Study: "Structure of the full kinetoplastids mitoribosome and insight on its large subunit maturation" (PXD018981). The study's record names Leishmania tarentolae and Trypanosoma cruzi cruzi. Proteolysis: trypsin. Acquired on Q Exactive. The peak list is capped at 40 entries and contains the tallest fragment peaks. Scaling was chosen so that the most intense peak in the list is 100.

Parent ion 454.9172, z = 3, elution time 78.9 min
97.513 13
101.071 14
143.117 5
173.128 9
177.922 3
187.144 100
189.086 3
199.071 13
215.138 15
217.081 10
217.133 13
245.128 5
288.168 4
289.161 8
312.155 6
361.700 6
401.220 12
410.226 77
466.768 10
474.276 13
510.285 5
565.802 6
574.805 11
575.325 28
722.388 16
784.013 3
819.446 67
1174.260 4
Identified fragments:
289.161,y3 +GGR
474.276,y5 +GK
575.325,y6 +T
288.168,y6 2+
722.388,y7 +F
361.700,y7 2+
819.446,y8 +P
410.226,y8 2+
466.768,y9 2+ +L
510.285,y10 2+ +S
574.805,y11 2+ +E
215.138,b2 +TL
401.220,y8-H2O 2+
565.802,y11-H2O 2+
187.144,a2
189.086,int(ES-CO)
199.071,int(ES-H2O)
217.081,int(ES)
217.133,int(PF-CO)
245.128,int(PF)
Candidates, best first: {"TLESLPFTGKGGR": "near certain"}
Mods: none
Error: -0.4 ppm
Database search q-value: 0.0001
Precursor neutral mass: 1361.730 Da
Residues whose order the peaks leave open: T1-L2, G9-K10, G11-R13